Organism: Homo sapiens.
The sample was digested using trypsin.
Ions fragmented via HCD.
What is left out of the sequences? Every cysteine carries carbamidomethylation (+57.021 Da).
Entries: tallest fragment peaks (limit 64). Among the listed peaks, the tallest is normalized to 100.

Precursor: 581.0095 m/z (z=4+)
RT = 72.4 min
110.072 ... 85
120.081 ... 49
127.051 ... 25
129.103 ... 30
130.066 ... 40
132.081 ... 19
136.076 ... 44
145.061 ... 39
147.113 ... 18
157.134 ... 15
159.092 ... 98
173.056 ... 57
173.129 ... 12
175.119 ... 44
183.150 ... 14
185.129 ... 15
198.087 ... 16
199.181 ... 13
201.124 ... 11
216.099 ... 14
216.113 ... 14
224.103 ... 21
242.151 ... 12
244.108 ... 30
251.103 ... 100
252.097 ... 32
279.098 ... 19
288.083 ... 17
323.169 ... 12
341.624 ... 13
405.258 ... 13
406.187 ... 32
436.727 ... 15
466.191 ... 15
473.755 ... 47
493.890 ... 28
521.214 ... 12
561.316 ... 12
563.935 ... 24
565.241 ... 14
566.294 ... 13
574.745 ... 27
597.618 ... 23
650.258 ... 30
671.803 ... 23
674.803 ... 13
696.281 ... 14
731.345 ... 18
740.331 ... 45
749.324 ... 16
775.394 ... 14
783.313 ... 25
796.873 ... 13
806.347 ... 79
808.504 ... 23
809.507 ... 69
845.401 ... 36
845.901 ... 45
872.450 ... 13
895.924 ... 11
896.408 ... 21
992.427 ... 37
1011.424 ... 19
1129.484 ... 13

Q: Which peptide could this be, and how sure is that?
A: DGDGWTPLHAAAHWGVEDACR (prob. 0.99)

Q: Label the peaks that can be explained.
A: 175.12 [y1], 406.19 [y3], 521.21 [y4], 650.26 [y5], 749.32 [y6], 806.35 [y7], 992.43 [y8], 1129.48 [y9], 565.24 [y9^2+], 671.80 [y12^2+], 740.33 [y13^2+], 493.89 [y13^3+], 796.87 [y14^2+], 845.40 [y15^2+], 563.94 [y15^3+], 895.92 [y16^2+], 597.62 [y16^3+], 173.06 [b2], 288.08 [b3], 145.06 [a2], 216.11 [internal GW-CO], 244.11 [internal GW], 561.32 [internal PLHAAA], 110.07 [imm(H)], 159.09 [imm(W)], 845.90 [y15^2+ iso1]

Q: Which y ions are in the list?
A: y1, y3, y4, y5, y6, y7, y8, y9, y12, y13, y14, y15 and y16.

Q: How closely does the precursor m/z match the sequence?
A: Expected m/z 581.0093; deviation +0.4 ppm.

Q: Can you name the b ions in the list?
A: b2 and b3.

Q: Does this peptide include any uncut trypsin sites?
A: No, none.